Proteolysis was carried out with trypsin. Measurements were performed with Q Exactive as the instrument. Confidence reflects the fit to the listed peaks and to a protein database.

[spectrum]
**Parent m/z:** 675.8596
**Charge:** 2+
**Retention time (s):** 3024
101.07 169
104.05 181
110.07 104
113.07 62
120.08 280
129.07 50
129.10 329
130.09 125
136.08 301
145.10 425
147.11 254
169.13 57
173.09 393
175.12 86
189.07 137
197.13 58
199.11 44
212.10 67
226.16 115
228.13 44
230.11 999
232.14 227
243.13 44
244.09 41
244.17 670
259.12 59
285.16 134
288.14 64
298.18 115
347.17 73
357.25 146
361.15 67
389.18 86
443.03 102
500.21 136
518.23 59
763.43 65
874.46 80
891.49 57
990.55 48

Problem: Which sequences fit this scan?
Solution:
* TAGMVQGTFTLPK	99%

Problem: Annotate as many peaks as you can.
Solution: Imm-Q (101.07); Imm-M (104.05); Imm-F (120.08); int(AG) (129.07); y1-H2O (129.10); y1-NH3 (130.09); a2 (145.10); y1 (147.11); b2 (173.09); int(GM) (189.07); b3-H2O (212.10); y2-H2O (226.16); int(VQ) (228.13); b3 (230.11); y2 (244.17); int(VQG) (285.16); int(GMV) (288.14); y3 (357.25); b4 (361.15); y7 (763.43); y8-NH3 (874.46); y8 (891.49)

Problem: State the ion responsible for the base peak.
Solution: m/z 230.11, ion b3, the first 3 residues (TAG), charge 1+.

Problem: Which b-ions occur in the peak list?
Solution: b2, b3 and b4.

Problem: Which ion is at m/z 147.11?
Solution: The peak at m/z 147.11 is assigned to y1, which represents the last residue (K), charge 1+.